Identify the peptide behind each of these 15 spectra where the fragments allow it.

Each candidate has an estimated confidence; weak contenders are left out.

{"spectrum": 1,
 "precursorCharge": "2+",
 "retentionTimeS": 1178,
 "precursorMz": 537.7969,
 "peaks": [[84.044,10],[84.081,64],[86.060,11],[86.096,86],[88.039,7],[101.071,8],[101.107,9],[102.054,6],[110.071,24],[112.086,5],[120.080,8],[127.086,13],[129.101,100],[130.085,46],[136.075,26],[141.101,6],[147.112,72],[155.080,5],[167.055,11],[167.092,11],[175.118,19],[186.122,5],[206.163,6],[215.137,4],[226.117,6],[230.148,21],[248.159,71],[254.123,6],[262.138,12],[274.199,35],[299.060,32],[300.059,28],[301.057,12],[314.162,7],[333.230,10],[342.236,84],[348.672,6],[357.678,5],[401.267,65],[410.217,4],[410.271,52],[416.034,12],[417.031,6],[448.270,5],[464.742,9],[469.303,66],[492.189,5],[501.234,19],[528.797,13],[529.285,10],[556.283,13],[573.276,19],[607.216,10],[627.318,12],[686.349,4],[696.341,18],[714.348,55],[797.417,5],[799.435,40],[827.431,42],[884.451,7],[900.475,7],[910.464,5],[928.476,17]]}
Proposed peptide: NRVE(+57.02)ASITK
Assignment confidence: 40%
Other contenders: (+57.02)-NRVEASITK, probability 10%
Same sequence; the site is what is uncertain.
Observed mass: 1073.579 Da
What each peak is (top candidate): 84.08 -> immonium K-NH3, 86.10 -> immonium L/I, 101.11 -> immonium K, 112.09 -> immonium R-NH3, 129.10 -> y1-H2O, 130.09 -> y1-NH3, 147.11 -> y1, 230.15 -> y2-H2O, 248.16 -> y2, 254.12 -> b2-NH3, 314.16 -> b5^2, 348.67 -> b6-H2O^2, 357.68 -> b6^2, 448.27 -> y4, 464.74 -> b8^2, 529.29 -> precursor-NH3^2, 556.28 -> b4, 627.32 -> b5, 686.35 -> a6, 696.34 -> b6-H2O, 714.35 -> b6, 799.44 -> a7, 827.43 -> b7, 910.46 -> b8-H2O, 928.48 -> b8

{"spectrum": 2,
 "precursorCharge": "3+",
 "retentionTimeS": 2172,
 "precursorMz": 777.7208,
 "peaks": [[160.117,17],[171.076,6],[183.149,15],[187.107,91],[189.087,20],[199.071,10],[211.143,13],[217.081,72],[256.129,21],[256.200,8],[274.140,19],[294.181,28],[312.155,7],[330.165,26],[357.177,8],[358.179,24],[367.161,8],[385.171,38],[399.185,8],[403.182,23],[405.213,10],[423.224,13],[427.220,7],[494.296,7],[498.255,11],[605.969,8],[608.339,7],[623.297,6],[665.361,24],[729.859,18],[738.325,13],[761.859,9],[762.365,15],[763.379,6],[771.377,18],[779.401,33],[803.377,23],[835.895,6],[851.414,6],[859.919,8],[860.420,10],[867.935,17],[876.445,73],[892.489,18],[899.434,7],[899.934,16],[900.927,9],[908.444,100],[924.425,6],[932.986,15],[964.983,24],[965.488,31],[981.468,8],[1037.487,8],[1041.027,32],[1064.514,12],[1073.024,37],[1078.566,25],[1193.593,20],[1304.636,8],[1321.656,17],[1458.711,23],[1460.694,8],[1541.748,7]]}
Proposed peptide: SVSELPIM(+15.99)HQDWLNGK(+57.02)EFK
Assignment confidence: 75%
Other contenders: none
Observed mass: 2330.141 Da
What each peak is: 183.15 -> internal LP-CO, 187.11 -> b2, 189.09 -> internal SE-CO, 199.07 -> internal SE-H2O, 211.14 -> internal LP, 217.08 -> internal SE, 256.13 -> b3-H2O, 274.14 -> b3, 294.18 -> y2, 312.16 -> internal SEL-H2O, 330.17 -> internal SEL, 358.18 -> internal PIM(+15.99), 385.17 -> b4-H2O, 403.18 -> b4, 405.21 -> y3-H2O, 423.22 -> y3, 427.22 -> internal SELP, 498.26 -> b5-H2O, 608.34 -> y4, 623.30 -> internal PIM(+15.99)HQ, 665.36 -> y5, 729.86 -> y11^2, 738.33 -> internal PIM(+15.99)HQD, 771.38 -> y12-CH4SO^2, 779.40 -> y6, 803.38 -> y12^2, 859.92 -> y13^2, 860.42 -> y13^2+i, 876.45 -> y14-CH4SO^2, 892.49 -> y7, 899.43 -> y14-H2O^2, 899.93 -> y14-NH3^2, 908.44 -> y14^2, 932.99 -> y15-CH4SO^2, 964.98 -> y15^2, 965.49 -> y15^2+i, 1041.03 -> y17-CH4SO^2, 1064.51 -> y17-NH3^2, 1073.02 -> y17^2, 1078.57 -> y8, 1193.59 -> y9, 1304.64 -> y10-NH3, 1321.66 -> y10, 1458.71 -> y11, 1541.75 -> y12-CH4SO

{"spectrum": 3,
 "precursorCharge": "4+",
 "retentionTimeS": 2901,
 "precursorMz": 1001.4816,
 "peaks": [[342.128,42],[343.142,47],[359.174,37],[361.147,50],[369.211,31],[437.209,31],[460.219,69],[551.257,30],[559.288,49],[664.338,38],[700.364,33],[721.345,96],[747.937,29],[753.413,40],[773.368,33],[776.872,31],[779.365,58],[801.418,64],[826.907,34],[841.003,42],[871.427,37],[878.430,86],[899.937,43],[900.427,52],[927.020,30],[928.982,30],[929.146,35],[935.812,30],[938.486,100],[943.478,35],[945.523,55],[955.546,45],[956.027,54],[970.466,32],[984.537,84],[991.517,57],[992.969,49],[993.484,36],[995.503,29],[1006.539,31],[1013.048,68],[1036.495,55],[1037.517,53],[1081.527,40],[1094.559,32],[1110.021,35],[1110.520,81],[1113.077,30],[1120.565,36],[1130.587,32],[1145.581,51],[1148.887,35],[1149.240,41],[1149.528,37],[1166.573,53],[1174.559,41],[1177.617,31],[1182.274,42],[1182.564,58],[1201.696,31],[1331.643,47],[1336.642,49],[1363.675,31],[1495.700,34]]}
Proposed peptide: VTC(+57.02)VVVDISKDDPEVQFSWFVDDVEVH(+57.02)TAQTQPR
Assignment confidence: 35%
Other contenders: none
Observed mass: 4001.897 Da
What each peak is: 342.13 -> internal DPE, 343.14 -> b3-H2O, 359.17 -> internal C(+57.02)VV, 361.15 -> b3, 460.22 -> b4, 559.29 -> b5, 700.36 -> y6, 773.37 -> b7, 776.87 -> y13^2, 779.37 -> b14^2, 801.42 -> y7, 899.94 -> y15^2, 992.97 -> y16^2, 995.50 -> y8, 1036.50 -> y17^2, 1094.56 -> y9, 1110.02 -> y18^2, 1110.52 -> y18^2+i, 1148.89 -> y29^3, 1331.64 -> b12, 1336.64 -> y22^2, 1495.70 -> b26-H2O^2

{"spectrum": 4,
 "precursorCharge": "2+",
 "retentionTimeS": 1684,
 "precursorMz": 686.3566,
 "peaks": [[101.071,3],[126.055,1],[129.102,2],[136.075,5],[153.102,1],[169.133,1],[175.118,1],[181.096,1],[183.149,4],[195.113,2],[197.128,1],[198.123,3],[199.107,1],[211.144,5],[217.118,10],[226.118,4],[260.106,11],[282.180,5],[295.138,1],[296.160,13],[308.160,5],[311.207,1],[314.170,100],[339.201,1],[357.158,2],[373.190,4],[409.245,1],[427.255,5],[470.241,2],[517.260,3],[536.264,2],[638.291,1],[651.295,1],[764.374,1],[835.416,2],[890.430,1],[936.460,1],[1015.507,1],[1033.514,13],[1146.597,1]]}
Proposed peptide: (+57.02)-APIPTALDTNSSK
Assignment confidence: 70%
Other contenders: none
Observed mass: 1370.699 Da
What each peak is: 101.07 -> a1, 129.10 -> y1-H2O, 198.12 -> a2, 217.12 -> y2-NH3, 226.12 -> b2, 311.21 -> a3, 339.20 -> b3, 409.25 -> internal PIPT, 517.26 -> y10^2, 536.26 -> y5, 651.30 -> y6, 764.37 -> y7, 835.42 -> y8, 936.46 -> y9, 1015.51 -> y10-H2O, 1033.51 -> y10, 1146.60 -> y11

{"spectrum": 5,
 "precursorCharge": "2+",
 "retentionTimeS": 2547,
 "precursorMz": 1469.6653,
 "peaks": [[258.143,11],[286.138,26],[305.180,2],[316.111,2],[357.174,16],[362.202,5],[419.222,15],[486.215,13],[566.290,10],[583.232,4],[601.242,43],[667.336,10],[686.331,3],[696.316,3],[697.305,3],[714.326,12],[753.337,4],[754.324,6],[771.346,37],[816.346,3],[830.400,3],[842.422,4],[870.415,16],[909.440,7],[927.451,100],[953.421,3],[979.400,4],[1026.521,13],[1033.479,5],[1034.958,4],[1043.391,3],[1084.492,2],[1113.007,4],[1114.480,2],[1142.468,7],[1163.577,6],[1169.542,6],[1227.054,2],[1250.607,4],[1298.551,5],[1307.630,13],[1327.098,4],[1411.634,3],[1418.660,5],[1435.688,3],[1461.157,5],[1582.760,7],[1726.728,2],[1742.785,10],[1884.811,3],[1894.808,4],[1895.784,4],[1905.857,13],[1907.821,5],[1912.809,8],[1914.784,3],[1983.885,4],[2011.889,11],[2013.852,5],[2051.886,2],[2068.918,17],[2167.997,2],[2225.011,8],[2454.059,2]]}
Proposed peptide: (+57.02)-VEAEDLGVYYC(+57.02)FQGSHVPYTFGGGTK
Assignment confidence: 50%
Other contenders: VE(+57.02)AEDLGVYYC(+57.02)FQGSHVPYTFGGGTK, probability 20%
Same sequence; the site is what is uncertain.
Observed mass: 2937.316 Da
What each peak is (top candidate): 258.14 -> a2, 286.14 -> b2, 305.18 -> y3, 316.11 -> internal AED, 357.17 -> b3, 362.20 -> y4, 419.22 -> y5, 486.22 -> b4, 566.29 -> y6, 583.23 -> b5-H2O, 601.24 -> b5, 667.34 -> y7, 686.33 -> a6, 696.32 -> b6-H2O, 714.33 -> b6, 753.34 -> b7-H2O, 771.35 -> b7, 830.40 -> y8, 842.42 -> a8, 870.42 -> b8, 909.44 -> y9-H2O, 927.45 -> y9, 953.42 -> y17^2, 1026.52 -> y10, 1033.48 -> b9, 1034.96 -> y18^2, 1084.49 -> y19^2, 1113.01 -> y20^2, 1163.58 -> y11, 1169.54 -> y21^2, 1227.05 -> y22^2, 1250.61 -> y12, 1307.63 -> y13, 1327.10 -> y24^2, 1418.66 -> y14-NH3, 1435.69 -> y14, 1461.16 -> precursor-NH3^2, 1582.76 -> y15, 1742.79 -> y16, 1884.81 -> a16, 1894.81 -> b16-H2O, 1895.78 -> b16-NH3, 1905.86 -> y17, 1912.81 -> b16, 1983.89 -> a17, 2011.89 -> b17, 2051.89 -> y18-NH3, 2068.92 -> y18, 2225.01 -> y20

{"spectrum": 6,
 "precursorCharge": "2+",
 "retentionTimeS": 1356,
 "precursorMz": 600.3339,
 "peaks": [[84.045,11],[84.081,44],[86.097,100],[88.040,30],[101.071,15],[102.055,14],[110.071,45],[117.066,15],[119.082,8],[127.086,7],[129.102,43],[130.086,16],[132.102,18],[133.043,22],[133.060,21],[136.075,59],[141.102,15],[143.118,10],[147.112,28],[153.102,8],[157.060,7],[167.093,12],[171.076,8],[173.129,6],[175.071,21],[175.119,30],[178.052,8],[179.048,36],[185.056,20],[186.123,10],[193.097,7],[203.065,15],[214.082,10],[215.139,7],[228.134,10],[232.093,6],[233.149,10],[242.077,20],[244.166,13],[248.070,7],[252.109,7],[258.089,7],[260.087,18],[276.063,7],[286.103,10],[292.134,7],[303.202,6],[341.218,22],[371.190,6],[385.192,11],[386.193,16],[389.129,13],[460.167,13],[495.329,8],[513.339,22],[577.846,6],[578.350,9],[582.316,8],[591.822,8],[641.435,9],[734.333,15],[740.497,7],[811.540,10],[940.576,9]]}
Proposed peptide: (+57.02)-SDEAVKPLGVK
Assignment confidence: 70%
Other contenders: none
Observed mass: 1198.653 Da
What each peak is: 84.05 -> immonium E-H2O, 84.08 -> immonium K-NH3, 86.10 -> immonium L/I, 88.04 -> immonium D, 102.06 -> immonium E, 117.07 -> a1, 129.10 -> y1-H2O, 130.09 -> y1-NH3, 147.11 -> y1, 232.09 -> a2, 242.08 -> b2-H2O, 260.09 -> b2, 303.20 -> y3, 389.13 -> b3, 460.17 -> b4, 513.34 -> y5, 591.82 -> precursor-NH3^2, 641.44 -> y6, 740.50 -> y7, 811.54 -> y8, 940.58 -> y9

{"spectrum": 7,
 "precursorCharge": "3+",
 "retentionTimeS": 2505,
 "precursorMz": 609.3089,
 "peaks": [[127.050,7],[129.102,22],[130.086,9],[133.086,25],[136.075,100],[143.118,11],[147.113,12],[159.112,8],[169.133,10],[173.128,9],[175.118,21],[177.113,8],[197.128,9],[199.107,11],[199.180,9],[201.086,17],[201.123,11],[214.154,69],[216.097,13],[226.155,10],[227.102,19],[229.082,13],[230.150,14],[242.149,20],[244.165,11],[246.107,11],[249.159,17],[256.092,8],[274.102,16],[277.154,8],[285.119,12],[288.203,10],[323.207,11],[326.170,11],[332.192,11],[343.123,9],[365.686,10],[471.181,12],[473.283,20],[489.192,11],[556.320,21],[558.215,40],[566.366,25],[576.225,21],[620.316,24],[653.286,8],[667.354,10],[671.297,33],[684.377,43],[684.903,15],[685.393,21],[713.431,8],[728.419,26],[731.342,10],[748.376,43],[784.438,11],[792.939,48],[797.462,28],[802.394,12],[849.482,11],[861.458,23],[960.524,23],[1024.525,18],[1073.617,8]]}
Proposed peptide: (+57.02)-DTSQSILYLQM(+15.99)NALR
Assignment confidence: 70%
Other contenders: none
Observed mass: 1824.905 Da
What each peak is: 136.08 -> immonium Y, 175.12 -> y1, 246.11 -> a2, 256.09 -> b2-H2O, 274.10 -> b2, 288.20 -> y2, 343.12 -> b3-H2O, 471.18 -> b4-H2O, 473.28 -> y4, 489.19 -> b4, 556.32 -> y5-CH4SO, 558.22 -> b5-H2O, 576.23 -> b5, 620.32 -> y5, 671.30 -> b6-H2O, 684.38 -> y6-CH4SO, 731.34 -> y6-NH3, 748.38 -> y6, 797.46 -> y7-CH4SO, 802.39 -> b7, 861.46 -> y7, 960.52 -> y8-CH4SO, 1024.53 -> y8

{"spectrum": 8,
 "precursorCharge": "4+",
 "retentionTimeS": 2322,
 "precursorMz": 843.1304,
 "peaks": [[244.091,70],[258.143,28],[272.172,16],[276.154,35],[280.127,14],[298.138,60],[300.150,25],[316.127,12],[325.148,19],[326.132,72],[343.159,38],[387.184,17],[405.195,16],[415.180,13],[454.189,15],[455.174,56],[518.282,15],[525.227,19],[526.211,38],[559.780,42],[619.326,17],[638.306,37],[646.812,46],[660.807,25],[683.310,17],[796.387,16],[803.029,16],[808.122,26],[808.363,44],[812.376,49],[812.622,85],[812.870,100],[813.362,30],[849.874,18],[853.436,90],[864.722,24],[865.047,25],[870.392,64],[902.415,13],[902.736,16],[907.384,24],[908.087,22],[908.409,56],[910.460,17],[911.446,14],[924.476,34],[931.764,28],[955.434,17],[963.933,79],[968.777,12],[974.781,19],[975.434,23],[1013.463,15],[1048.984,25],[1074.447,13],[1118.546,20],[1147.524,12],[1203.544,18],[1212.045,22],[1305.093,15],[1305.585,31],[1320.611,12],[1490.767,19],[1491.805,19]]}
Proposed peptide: no peptide assigned
Observed mass: 3368.492 Da

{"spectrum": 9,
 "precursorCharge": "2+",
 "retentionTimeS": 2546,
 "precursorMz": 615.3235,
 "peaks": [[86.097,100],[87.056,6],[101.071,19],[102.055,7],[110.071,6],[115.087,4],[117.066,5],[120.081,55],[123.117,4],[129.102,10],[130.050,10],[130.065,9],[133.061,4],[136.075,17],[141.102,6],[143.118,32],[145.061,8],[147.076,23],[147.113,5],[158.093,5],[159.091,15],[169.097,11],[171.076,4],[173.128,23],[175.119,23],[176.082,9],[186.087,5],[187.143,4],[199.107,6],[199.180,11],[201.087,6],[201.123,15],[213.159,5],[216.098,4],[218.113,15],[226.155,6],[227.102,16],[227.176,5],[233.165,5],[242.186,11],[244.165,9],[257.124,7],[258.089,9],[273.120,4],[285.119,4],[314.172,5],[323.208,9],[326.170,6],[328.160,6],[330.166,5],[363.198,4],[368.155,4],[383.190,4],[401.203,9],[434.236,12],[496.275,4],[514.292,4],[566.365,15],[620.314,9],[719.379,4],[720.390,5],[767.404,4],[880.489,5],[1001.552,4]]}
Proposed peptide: SIEALLEAGQAQ
Assignment confidence: 99%
Other contenders: none
Elemental formula: C52H88N14O20
Theoretical neutral mass: 1228.6299 Da
Matched intensity: 38%
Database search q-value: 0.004
Observed mass: 1228.632 Da
Termini: one end was not made by the enzyme
Stretches of unproven order: S1-I2, L6-Q10
What each peak is: 86.10 -> immonium L/I, 101.07 -> immonium Q, 102.06 -> immonium E, 130.05 -> y1-NH3, 147.08 -> y1, 173.13 -> a2, 201.09 -> y2-NH3, 201.12 -> b2, 218.11 -> y2, 257.12 -> internal AGQ, 314.17 -> internal IEA, 328.16 -> y3-H2O, 330.17 -> b3, 383.19 -> b4-H2O, 401.20 -> b4, 496.28 -> b5-H2O, 514.29 -> b5

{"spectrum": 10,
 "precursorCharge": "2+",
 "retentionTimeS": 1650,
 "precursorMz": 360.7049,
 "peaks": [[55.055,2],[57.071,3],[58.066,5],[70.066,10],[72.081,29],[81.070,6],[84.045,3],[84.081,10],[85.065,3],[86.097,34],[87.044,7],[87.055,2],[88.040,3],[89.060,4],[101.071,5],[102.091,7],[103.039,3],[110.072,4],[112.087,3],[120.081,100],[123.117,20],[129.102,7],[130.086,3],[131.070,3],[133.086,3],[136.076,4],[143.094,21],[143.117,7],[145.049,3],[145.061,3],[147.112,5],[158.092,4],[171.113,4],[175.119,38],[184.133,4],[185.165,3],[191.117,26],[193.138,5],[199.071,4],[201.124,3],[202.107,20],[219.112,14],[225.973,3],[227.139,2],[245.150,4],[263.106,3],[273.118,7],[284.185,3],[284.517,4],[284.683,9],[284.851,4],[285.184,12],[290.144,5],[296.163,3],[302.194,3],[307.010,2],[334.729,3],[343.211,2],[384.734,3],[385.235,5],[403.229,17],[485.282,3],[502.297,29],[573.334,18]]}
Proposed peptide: FALAGNK
Assignment confidence: 85%
Other contenders: none
Elemental formula: C33H53N9O9
Theoretical neutral mass: 719.3966 Da
Matched intensity: 45%
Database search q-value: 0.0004
Observed mass: 719.395 Da
Termini: one end was not made by the enzyme
Stretches of unproven order: L3-A4, G5-N6
What each peak is: 84.08 -> immonium K-NH3, 86.10 -> immonium L/I, 87.06 -> immonium N, 120.08 -> immonium F, 129.10 -> y1-H2O, 130.09 -> y1-NH3, 147.11 -> y1, 191.12 -> a2, 219.11 -> b2, 403.23 -> b4, 502.30 -> y5, 573.33 -> y6

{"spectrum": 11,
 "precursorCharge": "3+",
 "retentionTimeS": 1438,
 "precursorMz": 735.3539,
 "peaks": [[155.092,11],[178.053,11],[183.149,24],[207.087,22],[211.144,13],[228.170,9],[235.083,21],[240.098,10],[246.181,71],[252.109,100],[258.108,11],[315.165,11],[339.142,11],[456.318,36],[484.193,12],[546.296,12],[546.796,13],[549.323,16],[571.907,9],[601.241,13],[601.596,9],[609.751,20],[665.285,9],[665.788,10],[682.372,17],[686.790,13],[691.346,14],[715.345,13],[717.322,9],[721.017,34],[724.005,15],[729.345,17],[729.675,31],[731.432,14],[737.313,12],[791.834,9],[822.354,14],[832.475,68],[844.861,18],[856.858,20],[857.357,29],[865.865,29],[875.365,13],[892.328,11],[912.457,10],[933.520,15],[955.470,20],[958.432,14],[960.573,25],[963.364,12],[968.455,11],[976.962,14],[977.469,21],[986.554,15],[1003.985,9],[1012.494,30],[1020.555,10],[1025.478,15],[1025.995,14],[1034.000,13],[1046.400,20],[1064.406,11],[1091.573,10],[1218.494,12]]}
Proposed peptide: HNSYTC(+57.02)EATHK(+43.01)TSTSPIVK
Assignment confidence: 85%
Other contenders: none
Elemental formula: C92H146N28O33S
Theoretical neutral mass: 2203.0328 Da
Matched intensity: 55%
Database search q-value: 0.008
Observed mass: 2203.040 Da
Stretches of unproven order: Y4-E7, S13-S15, P16-I17, V18-K19
What each peak is: 183.15 -> internal PI-CO, 211.14 -> internal PI, 228.17 -> y2-H2O, 235.08 -> b2-NH3, 246.18 -> y2, 252.11 -> b2, 339.14 -> b3, 456.32 -> y4, 484.19 -> b4-H2O, 601.24 -> b10^2, 686.79 -> b11^2, 729.35 -> precursor-H2O^3, 729.68 -> precursor-NH3^3, 731.43 -> y7, 737.31 -> b12^2, 822.35 -> b14-H2O^2, 832.48 -> y8, 865.87 -> b15-H2O^2, 892.33 -> b7, 963.36 -> b8, 968.46 -> y17-NH3^2, 976.96 -> y17^2, 977.47 -> y17^2+i, 986.55 -> y9-NH3, 1025.48 -> y18-NH3^2, 1034.00 -> y18^2, 1046.40 -> b9-H2O, 1064.41 -> b9

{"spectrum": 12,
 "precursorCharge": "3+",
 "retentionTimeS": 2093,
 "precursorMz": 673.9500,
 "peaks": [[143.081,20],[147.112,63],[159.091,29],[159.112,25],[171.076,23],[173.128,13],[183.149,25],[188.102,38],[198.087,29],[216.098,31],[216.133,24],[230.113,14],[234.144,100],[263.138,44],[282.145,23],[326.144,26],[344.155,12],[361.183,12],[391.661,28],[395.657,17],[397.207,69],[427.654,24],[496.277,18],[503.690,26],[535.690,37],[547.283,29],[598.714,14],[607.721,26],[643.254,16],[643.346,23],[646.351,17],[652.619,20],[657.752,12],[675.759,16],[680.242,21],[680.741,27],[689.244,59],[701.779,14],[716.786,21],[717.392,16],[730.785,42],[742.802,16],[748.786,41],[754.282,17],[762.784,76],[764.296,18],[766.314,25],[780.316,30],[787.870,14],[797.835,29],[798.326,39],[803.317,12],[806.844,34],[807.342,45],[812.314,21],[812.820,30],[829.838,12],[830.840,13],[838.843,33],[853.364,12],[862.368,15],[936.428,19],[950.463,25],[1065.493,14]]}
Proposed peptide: NTQPIM(+15.99)DTDGSYFVYSK + a potassium ion in place of a proton (+37.956 Da) (site open)
Assignment confidence: 90%
Other contenders: none
Observed mass: 2018.828 Da
What each peak is: 147.11 -> y1, 188.10 -> a2, 198.09 -> b2-H2O, 216.10 -> b2, 216.13 -> y2-H2O, 234.14 -> y2, 326.14 -> b3-H2O, 344.16 -> b3, 397.21 -> y3, 496.28 -> y4, 643.35 -> y5, 652.62 -> precursor-CH4SO^3, 806.84 -> y14-CH4SO^2, 807.34 -> y14-CH4SO^2+i, 829.84 -> y14-H2O^2, 838.84 -> y14^2, 950.46 -> y8, 1065.49 -> y9

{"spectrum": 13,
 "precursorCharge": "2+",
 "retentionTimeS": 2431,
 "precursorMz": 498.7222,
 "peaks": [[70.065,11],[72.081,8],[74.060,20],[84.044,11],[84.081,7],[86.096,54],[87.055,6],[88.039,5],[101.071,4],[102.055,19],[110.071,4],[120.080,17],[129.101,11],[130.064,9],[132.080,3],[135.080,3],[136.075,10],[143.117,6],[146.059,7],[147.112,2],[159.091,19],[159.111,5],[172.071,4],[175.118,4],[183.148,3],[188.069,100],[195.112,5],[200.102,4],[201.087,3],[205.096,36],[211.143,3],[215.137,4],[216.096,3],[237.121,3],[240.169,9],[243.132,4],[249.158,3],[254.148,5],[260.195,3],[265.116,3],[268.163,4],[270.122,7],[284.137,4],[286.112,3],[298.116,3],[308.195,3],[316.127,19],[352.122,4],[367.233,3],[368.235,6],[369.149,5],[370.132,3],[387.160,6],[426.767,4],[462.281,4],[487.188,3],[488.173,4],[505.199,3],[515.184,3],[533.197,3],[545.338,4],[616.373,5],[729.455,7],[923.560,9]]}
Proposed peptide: NGNTYLEW
Assignment confidence: 95%
Other contenders: none
Elemental formula: C45H61N11O15
Theoretical neutral mass: 995.4349 Da
Matched intensity: 39%
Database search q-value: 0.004
Observed mass: 995.430 Da
Termini: one end was not made by the enzyme
Stretches of unproven order: N1-G2, Y5-E7
What each peak is: 74.06 -> immonium T, 84.04 -> immonium E-H2O, 86.10 -> immonium L/I, 87.06 -> a1, 102.06 -> immonium E, 136.08 -> immonium Y, 159.09 -> immonium W, 172.07 -> b2, 205.10 -> y1, 286.11 -> b3, 316.13 -> y2-H2O, 369.15 -> b4-H2O, 370.13 -> b4-NH3, 387.16 -> b4, 533.20 -> b5-NH3

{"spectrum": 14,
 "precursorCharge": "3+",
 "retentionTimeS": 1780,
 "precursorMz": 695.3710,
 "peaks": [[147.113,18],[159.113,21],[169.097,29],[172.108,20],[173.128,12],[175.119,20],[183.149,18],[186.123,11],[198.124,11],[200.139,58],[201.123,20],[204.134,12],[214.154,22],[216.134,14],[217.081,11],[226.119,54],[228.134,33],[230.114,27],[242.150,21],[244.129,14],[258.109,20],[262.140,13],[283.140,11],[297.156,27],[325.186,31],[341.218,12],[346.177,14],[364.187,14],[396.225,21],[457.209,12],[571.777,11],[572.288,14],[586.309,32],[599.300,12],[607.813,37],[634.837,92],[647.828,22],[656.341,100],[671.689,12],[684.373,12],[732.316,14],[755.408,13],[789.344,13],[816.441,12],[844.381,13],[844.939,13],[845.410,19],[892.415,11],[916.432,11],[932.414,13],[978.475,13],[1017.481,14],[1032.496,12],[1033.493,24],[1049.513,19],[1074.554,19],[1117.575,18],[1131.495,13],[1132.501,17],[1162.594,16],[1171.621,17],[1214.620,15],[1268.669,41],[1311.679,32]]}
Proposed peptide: APQVYTIPPPKEQMAK(+43.01)DK
Assignment confidence: 75%
Other contenders: none
Observed mass: 2083.091 Da
What each peak is: 147.11 -> y1, 169.10 -> b2, 244.13 -> y2-H2O, 262.14 -> y2, 297.16 -> b3, 325.19 -> internal PQV, 346.18 -> internal VYT-H2O, 364.19 -> internal VYT, 396.23 -> b4, 599.30 -> y10-NH3^2, 607.81 -> y10^2, 647.83 -> y11-NH3^2, 656.34 -> y11^2, 671.69 -> y17^3, 755.41 -> b7-H2O, 844.94 -> y14^2, 892.42 -> y7, 1117.58 -> y9, 1214.62 -> y10, 1311.68 -> y11

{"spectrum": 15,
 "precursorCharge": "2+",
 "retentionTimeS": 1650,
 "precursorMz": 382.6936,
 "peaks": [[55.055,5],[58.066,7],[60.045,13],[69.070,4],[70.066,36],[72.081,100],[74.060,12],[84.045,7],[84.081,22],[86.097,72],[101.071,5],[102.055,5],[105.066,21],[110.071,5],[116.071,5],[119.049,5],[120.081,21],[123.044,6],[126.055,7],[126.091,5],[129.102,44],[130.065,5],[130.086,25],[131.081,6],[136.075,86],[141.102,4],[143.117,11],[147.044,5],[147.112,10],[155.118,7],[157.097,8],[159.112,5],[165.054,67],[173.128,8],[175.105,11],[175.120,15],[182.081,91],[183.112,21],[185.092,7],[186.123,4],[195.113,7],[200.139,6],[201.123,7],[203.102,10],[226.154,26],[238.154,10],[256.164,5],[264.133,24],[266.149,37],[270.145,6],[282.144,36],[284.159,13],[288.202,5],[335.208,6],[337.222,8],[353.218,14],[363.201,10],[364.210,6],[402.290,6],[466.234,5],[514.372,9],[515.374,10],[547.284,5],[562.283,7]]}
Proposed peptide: none found
Observed mass: 763.373 Da

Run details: The enzyme used for digestion was trypsin. For these measurements the instrument was Q Exactive and fragmentation was done by HCD.